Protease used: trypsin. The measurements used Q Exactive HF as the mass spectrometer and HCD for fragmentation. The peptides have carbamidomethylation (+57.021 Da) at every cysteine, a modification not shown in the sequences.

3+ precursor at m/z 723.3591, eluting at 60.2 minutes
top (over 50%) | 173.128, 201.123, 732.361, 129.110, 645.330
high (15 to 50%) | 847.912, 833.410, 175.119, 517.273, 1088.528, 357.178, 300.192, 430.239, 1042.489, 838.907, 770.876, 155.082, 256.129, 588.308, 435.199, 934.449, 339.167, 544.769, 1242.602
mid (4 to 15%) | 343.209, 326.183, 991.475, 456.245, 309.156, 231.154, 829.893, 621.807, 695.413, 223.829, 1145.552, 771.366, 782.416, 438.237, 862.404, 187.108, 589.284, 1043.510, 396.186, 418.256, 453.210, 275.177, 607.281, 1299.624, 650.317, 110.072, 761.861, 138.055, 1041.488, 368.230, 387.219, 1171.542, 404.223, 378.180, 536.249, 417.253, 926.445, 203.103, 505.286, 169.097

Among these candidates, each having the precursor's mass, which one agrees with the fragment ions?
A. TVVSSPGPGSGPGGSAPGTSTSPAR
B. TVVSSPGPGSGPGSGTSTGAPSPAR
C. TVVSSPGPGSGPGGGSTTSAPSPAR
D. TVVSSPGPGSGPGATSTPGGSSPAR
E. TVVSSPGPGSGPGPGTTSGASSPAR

E = TVVSSPGPGSGPGPGTTSGASSPAR.

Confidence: very strong
Identified fragments: y1 = 175.119; y3 = 343.209; y4 = 430.239; y5 = 517.273; y6 = 588.308; y7 = 645.330; y8 = 732.361; y9 = 833.410; y10 = 934.449; y11 = 991.475; y12 = 1088.528; y12++ = 544.769; y13 = 1145.552; y14 = 1242.602; y14++ = 621.807; y15 = 1299.624; y15++ = 650.317; y18++ = 770.876; y20++ = 847.912; b2 = 201.123; b3 = 300.192; b4 = 387.219; b11 = 926.445; y3-NH3 = 326.183; y12-NH3++ = 536.249; y18-H2O++ = 761.861; y20-H2O++ = 838.907; b5-H2O = 456.245; a2 = 173.128; int(PG) = 155.082; int(PA) = 169.097; int(VS) = 187.108; int(TT) = 203.103; int(PGT) = 256.129; int(PGPG) = 309.156; int(SPGP) = 339.167; int(PGTT) = 357.178; int(PGPGS) = 396.186; int(PGPGSG) = 453.210